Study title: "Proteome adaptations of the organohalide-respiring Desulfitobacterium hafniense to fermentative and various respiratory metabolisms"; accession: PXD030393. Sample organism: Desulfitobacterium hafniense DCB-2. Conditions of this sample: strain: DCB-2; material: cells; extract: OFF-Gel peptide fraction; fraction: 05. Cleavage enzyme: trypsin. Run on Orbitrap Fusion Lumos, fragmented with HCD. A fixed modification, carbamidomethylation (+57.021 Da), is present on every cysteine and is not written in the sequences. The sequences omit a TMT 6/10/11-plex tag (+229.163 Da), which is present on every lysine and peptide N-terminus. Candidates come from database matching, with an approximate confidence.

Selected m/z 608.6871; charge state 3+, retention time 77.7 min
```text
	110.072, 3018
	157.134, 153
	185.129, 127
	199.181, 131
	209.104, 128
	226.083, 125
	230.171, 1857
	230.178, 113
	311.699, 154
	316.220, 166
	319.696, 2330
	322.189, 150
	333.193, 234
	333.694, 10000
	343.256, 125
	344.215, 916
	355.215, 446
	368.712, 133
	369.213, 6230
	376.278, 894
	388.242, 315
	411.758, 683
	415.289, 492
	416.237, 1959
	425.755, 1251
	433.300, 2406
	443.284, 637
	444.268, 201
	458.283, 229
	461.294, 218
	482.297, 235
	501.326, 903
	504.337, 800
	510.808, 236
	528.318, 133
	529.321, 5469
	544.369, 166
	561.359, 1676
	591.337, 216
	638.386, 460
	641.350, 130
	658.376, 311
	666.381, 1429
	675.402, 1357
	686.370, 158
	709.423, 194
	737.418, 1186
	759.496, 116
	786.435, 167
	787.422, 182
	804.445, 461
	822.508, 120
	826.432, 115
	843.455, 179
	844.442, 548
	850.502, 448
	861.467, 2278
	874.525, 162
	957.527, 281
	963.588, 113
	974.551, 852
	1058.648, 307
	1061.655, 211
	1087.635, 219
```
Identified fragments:
ion	m/z
y1 +K	376.278
y2 +G	433.300
y3 +A	504.337
y4 +G	561.359
y5 +N	675.402
y6 +E	804.445
y7 +G	861.467
y8 +L	974.551
y9 +L	1087.635
b2 +GE	416.237
b3 +I	529.321
b4 +H	666.381
b4(2+)	333.694
b5 +A	737.418
b5(2+)	369.213
b6 +L	850.502
b6(2+)	425.755
b7 +L	963.588
b7(2+)	482.297
b8(2+) +G	510.808
y2-18	415.289
y5-17	658.376
y6-18	786.435
y6-17	787.422
y7-18	843.455
y7-17	844.442
y8-17	957.527
a2	388.242
a3	501.326
a4	638.386
a5	709.423
a6	822.508
int. AL-28	157.134
int. AL	185.129
int. HA	209.104
int. IHA	322.189
imm(H)	110.072
whole tag	230.171
Ranked matches: {"GEIHALLGENGAGK": "almost certain"}
Molecular formula: C74[13C]8H136N20[15N]2O24
Monoisotopic mass: 1823.0307 Da
Error: +4.8 ppm
Share of listed intensity explained: 85%
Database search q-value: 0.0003
Protein: ABC transporter related (Dhaf_2258, B8FSS8)
Residues: 31-44
Species: Desulfitobacterium hafniense